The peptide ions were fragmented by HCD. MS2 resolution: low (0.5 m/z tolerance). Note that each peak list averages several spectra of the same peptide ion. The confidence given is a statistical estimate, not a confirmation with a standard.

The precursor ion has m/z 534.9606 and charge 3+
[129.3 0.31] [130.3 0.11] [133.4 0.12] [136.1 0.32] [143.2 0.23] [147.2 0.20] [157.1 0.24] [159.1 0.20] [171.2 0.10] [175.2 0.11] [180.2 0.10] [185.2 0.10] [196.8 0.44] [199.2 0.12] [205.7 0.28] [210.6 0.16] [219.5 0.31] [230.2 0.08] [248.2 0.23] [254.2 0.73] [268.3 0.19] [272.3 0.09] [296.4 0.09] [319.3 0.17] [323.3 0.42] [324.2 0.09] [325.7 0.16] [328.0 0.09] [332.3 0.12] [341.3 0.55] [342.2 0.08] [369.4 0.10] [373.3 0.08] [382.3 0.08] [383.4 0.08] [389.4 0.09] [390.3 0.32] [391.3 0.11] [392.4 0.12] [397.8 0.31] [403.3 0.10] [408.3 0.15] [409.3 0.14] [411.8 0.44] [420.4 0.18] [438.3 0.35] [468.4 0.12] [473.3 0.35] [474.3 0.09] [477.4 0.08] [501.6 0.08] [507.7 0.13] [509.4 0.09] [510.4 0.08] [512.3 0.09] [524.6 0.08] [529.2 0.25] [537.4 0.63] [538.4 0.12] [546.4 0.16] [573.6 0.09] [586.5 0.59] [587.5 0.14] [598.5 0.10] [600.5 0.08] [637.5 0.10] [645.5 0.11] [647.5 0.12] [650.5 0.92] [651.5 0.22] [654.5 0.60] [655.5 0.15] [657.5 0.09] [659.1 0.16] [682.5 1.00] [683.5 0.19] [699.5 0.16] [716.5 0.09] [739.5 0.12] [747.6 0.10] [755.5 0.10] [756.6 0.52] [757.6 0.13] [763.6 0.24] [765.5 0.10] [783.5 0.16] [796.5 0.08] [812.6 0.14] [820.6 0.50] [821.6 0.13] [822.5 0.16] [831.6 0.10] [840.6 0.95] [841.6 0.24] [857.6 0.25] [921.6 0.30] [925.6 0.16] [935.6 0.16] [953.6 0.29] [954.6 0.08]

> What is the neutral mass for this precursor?
In daltons, 1601.860, from (m/z − 1.00728) × 3.

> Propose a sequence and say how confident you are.
RPSPPFTGLIM[+15.9949]AATK [confident]

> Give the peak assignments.
147.2 [y1] | 171.2 [b3++] | 230.2 [y2-H2O] | 248.2 [y2] | 254.2 [b2] | 268.3 [b5++] | 319.3 [y3] | 323.3 [b3-H2O] | 341.3 [b3] | 373.3 [y4-NH3 or y7-H2O++] | 382.3 [y7++] | 390.3 [y4] | 391.3 [y4 M+1] | 392.4 [b7++] | 438.3 [b4] | 477.4 [b9++] | 537.4 [y5] | 538.4 [y5 M+1] | 650.5 [y6] | 651.5 [y6 M+1] | 682.5 [b6] | 683.5 [b6 M+1] | 763.6 [y7] | 765.5 [b7-H2O] | 783.5 [b7] | 820.6 [y8] | 821.6 [y8 M+1] | 822.5 [b8-H2O] | 840.6 [b8] | 841.6 [b8 M+1] | 921.6 [y9] | 935.6 [b9-H2O] | 953.6 [b9] | 954.6 [b9 M+1]

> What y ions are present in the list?
y1, y2, y3, y4, y5, y6, y7, y8 and y9.

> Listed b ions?
b2, b3, b4, b5, b6, b7, b8 and b9.

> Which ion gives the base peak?
The ion at m/z 682.5 is b6, corresponding to the first 6 residues (RPSPPF), charge 1+.